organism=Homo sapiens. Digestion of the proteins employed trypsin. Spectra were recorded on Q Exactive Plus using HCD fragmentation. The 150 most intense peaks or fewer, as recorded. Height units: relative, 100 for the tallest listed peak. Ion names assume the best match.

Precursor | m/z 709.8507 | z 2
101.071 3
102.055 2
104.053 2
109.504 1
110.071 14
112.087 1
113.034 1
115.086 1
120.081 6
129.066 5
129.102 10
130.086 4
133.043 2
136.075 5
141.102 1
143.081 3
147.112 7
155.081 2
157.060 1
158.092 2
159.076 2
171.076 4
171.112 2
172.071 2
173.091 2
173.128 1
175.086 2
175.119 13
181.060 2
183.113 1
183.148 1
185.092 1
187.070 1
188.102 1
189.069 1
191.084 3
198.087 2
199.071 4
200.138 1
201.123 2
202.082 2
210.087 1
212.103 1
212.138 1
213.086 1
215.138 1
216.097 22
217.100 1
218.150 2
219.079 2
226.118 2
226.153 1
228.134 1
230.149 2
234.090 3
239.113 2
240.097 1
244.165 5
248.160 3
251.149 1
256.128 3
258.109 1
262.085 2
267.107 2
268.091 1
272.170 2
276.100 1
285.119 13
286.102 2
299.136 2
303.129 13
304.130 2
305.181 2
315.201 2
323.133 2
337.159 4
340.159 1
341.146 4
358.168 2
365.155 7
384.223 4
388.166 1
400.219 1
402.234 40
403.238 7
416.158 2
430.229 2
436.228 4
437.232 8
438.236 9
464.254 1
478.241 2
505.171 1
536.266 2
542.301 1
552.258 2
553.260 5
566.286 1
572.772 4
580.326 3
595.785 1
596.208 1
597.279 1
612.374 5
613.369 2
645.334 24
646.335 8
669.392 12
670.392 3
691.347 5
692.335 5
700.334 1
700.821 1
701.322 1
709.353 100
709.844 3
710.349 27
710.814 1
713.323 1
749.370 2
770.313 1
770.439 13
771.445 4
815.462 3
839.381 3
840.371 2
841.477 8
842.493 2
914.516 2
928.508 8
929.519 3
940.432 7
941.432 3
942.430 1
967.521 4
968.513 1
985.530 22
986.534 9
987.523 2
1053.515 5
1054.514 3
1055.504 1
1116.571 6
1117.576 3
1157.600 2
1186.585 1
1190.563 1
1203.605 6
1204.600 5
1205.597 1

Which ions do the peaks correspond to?
imm. M (104.053), y1-18 (129.102), y1-17 (130.086), y1 (147.112), internal GP (155.081), internal SA (159.076), internal AT (173.091), a2 (188.102), internal MG (189.069), internal SM-28 (191.084), b2-18 (198.087), b2-17 (199.071), internal NS (202.082), b2 (216.097), b2 M+1 (217.100), internal SM (219.079), y2-18 (230.149), y2 (248.160), internal TGP (256.128), internal SMG (276.100), b3-18 (285.119), b3-17 (286.102), b3 (303.129), b3 M+1 (304.130), y3 (305.181), y4-18 (384.223), y4 (402.234), y4 M+1 (403.238), b4-18 (416.158), y6 (612.374), y7 (669.392), y7 M+1 (670.392), y8 (770.439), y8 M+1 (771.445), y9 (841.477), y10 (928.508), y10 M+1 (929.519), y11-18 (967.521), y11 (985.530), y11 M+1 (986.534), y12 (1116.571), y12 M+1 (1117.576), y13-17 (1186.585), y13 (1203.605), y13 M+1 (1204.600), y13 M+2 (1205.597)

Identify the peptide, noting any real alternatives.
TNSMGSATGPLPGTK
Conf.: 0.99

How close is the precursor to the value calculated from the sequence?
The theoretical value, m/z 709.8508, yields a relative error of -0.2 ppm.

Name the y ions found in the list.
y1, y2, y3, y4, y6, y7, y8, y9, y10, y11, y12 and y13.

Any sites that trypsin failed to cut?
Zero missed sites.